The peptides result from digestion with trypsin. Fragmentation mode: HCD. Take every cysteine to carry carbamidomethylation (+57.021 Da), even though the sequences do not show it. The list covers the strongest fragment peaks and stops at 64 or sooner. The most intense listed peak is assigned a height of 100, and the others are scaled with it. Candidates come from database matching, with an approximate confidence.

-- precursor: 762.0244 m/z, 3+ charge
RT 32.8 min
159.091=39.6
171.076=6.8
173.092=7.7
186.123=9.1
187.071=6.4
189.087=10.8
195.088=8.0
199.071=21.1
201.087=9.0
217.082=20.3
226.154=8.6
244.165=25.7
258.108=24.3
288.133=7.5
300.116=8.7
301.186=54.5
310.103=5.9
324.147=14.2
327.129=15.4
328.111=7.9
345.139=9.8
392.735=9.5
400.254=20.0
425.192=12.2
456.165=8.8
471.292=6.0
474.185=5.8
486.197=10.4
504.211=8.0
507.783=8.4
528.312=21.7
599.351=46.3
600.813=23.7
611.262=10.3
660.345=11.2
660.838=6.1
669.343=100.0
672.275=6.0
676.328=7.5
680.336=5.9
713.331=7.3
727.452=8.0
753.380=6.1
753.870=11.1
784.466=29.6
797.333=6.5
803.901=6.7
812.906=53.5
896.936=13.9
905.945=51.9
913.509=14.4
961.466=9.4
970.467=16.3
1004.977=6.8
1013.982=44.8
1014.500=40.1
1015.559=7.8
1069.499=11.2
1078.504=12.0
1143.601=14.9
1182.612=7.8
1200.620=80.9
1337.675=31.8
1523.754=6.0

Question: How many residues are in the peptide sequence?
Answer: Length: 22 residues.

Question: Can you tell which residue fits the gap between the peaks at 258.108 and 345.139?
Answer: The observed gap, 87.031, agrees with the residue mass of serine (S), 87.032.

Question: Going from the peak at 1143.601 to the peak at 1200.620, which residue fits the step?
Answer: Gap: 57.019 | Match: glycine (G) | Residue mass: 57.021

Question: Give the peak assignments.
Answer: imm. W (159.091) | int(AE-CO) (173.092) | int(GK) (186.123) | int(GE) (187.071) | int(ES-CO) (189.087) | int(HG) (195.088) | int(ES-H2O) (199.071) | int(AE) (201.087) | int(ES) (217.082) | y(2)-H2O (226.154) | y(2) (244.165) | b(3) (258.108) | int(WT) (288.133) | y(3) (301.186) | int(WH) (324.147) | b(4)-H2O (327.129) | b(4) (345.139) | y(9)^2+ (392.735) | y(4) (400.254) | int(TWH) (425.192) | y(5) (471.292) | b(5) (474.185) | int(SEWT) (504.211) | y(11)^2+ (507.783) | y(6) (528.312) | y(7) (599.351) | y(13)^2+ (600.813) | y(14)^2+ (669.343) | y(19)^3+ (676.328) | y(15)-H2O^2+ (753.380) | y(15)-NH3^2+ (753.870) | y(9) (784.466) | y(16)-H2O^2+ (803.901) | y(16)^2+ (812.906) | y(17)-H2O^2+ (896.936) | y(17)^2+ (905.945) | y(10) (913.509) | y(18)-H2O^2+ (961.466) | y(18)^2+ (970.467) | y(19)-H2O^2+ (1004.977) | y(19)^2+ (1013.982) | y(20)^2+ (1078.504) | y(12) (1143.601) | y(13)-H2O (1182.612) | y(13) (1200.620) | y(14) (1337.675) | y(15) (1523.754)

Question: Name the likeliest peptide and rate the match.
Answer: GAESEWTWHGETEGKAGAVGPK [confident]